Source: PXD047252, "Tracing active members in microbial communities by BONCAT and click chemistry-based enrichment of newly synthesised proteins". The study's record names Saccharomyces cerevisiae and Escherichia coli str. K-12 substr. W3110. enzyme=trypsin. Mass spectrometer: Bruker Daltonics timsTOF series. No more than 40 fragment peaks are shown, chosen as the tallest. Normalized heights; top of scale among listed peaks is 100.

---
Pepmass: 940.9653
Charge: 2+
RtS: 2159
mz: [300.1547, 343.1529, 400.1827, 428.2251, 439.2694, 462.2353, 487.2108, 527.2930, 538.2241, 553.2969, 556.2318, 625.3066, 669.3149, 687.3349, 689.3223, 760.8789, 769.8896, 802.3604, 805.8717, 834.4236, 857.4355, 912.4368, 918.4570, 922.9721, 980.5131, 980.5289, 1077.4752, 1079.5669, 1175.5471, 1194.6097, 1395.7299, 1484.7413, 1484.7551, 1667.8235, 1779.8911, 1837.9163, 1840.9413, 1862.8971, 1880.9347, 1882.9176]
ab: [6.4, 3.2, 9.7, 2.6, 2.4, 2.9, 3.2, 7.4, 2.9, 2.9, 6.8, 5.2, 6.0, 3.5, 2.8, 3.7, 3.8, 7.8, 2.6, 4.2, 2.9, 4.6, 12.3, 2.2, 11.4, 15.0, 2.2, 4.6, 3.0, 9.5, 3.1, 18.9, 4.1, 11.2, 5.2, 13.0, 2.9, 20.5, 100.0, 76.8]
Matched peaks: internal IEG at 300.1547, b4 at 400.1827, y4 at 428.2251, b5 at 487.2108, y5 at 527.2930, internal PENIV at 553.2969, b6-H2O at 556.2318, b7-H2O at 669.3149, b7 at 687.3349, y15-H2O 2+ at 760.8789, y15 2+ at 769.8896, b8 at 802.3604, y16 2+ at 834.4236, y9 at 980.5131, y10 at 1079.5669, y11 at 1194.6097, y16 at 1667.8235, prec at 1880.9347
Best candidate: [+43.0058]-GIEGSSLDVPENIVHSGK - high, 85%
PTMs: carbamylation on the N-terminus | Elemental formula: C79H129N23O30 | Calculated monoisotopic mass: 1879.9276 Da | Precursor neutral mass: 1879.916 Da